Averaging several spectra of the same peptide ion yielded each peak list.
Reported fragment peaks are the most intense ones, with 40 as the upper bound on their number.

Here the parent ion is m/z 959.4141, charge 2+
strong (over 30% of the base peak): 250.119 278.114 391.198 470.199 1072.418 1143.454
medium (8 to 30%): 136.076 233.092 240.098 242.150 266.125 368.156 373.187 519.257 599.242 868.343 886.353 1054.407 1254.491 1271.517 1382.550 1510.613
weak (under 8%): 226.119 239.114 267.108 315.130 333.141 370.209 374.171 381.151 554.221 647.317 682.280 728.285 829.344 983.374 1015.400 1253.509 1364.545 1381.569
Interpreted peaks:
y3 +QDA: 333.141
y4 +H: 470.199
y5 +E: 599.242
y6 +E: 728.285
y8 +GT: 886.353
y9 +E: 1015.400
y10 +G: 1072.418
y11 +A: 1143.454
y12 +Q: 1271.517
b2 +NY: 278.114
b3 +L: 391.198
b4 +Q: 519.257
b5 +Q: 647.317
y3-18: 315.130
y8-18: 868.343
y10-18: 1054.407
y12-18: 1253.509
y12-17: 1254.491
y13-18: 1381.569
y13-17: 1382.550
y14-17: 1510.613
b3-18: 373.187
b3-17: 374.171
a2: 250.119
int(EH-28): 239.114
int(LQ): 242.150
int(HQ): 266.125
int(EH): 267.108
int(LQQ): 370.209
int(HQD): 381.151
immonium Y: 136.076
Leading candidate: NYLQQQAGEGTEEHQDA (99%)
Elemental formula: C78H116N24O33; Bonds covered: 12 of 16; Species: Escherichia coli

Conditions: Species sampled: Escherichia coli. Fragmentation by HCD.